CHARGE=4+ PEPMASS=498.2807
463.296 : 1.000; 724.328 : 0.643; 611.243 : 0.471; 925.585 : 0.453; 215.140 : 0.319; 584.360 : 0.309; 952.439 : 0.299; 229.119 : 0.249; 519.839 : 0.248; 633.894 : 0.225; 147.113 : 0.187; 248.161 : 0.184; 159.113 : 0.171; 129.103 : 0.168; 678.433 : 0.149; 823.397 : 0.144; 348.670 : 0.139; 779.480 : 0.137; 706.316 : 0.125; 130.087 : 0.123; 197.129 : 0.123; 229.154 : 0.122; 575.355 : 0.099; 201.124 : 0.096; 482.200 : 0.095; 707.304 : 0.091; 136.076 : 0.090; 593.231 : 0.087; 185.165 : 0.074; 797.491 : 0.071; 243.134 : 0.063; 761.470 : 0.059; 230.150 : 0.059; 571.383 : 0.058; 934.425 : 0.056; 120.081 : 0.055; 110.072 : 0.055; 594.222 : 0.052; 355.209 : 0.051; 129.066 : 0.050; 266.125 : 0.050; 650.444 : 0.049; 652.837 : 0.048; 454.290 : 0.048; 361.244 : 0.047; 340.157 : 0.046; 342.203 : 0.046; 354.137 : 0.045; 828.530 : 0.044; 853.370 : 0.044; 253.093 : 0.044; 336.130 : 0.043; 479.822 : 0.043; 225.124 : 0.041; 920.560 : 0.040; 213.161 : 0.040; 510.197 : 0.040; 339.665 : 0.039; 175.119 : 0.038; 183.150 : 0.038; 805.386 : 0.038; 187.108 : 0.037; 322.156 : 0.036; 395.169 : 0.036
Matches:
- TDHQELVEIPTRPLLTK: 0.99
Modifications: none; Molecular formula: C88H148N24O28; Calculated mass: 1989.0895 Da; Mass error: +2.1 ppm; Backbone bonds with an ion: 11 of 16; Residues the ladder does not order: T1-Q4, T11-R12, P13-L14
Ion assignments: 110.072 = immonium H, 129.103 = y1-18, 130.087 = y1-17, 147.113 = y1, 185.165 = internal LV-28, 197.129 = internal LT-18, 201.124 = internal VE-28, 213.161 = internal LV, 215.140 = internal LT, 225.124 = internal EL-18, 229.119 = internal VE, 229.154 = y4-17^2+, 230.150 = y2-18, 243.134 = internal EL, 248.161 = y2, 253.093 = internal DH, 266.125 = internal HQ, 336.130 = b3-18, 342.203 = internal ELV, 355.209 = internal PTR, 361.244 = y3, 395.169 = internal HQE, 454.290 = y8-18^2+, 463.296 = y8^2+, 482.200 = b4, 510.197 = internal DHQE, 519.839 = y9^2+, 571.383 = y5, 575.355 = y10-18^2+, 584.360 = y10^2+, 593.231 = b5-18, 594.222 = b5-17, 611.243 = b5, 633.894 = y11^2+, 678.433 = internal PTRPLL, 706.316 = b6-18, 707.304 = b6-17, 724.328 = b6, 805.386 = b7-18, 823.397 = b7, 828.530 = y7, 925.585 = y8, 934.425 = b8-18, 952.439 = b8

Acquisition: The biological material was derived from Homo sapiens. MS/MS fragmentation: HCD.